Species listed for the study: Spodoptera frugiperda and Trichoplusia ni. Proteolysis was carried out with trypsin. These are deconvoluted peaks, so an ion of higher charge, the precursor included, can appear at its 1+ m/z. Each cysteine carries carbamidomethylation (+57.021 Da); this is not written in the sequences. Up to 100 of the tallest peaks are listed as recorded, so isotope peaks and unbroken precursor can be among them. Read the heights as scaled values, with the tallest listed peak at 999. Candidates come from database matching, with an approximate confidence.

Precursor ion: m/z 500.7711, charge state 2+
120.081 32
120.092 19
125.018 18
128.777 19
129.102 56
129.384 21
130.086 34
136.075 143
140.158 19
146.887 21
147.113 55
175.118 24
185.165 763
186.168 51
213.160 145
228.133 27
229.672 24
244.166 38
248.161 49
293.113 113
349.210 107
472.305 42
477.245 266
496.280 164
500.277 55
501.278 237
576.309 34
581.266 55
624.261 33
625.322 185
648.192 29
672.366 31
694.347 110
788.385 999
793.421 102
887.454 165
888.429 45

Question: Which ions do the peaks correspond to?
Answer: 147.113 y1 +K | 248.161 y2 +T | 349.210 y3 +T | 496.280 y4 +F | 625.322 y5 +E | 788.385 y6 +Y | 887.454 y7 +V | 213.160 b2 +LV | 129.102 y1-18 | 130.086 y1-17 | 185.165 a2 | 293.113 internal-YE | 120.081 imm(F) | 136.075 imm(Y) | 186.168 a2 isotope

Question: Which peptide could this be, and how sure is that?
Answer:
#1 LVYEFTTK: 99%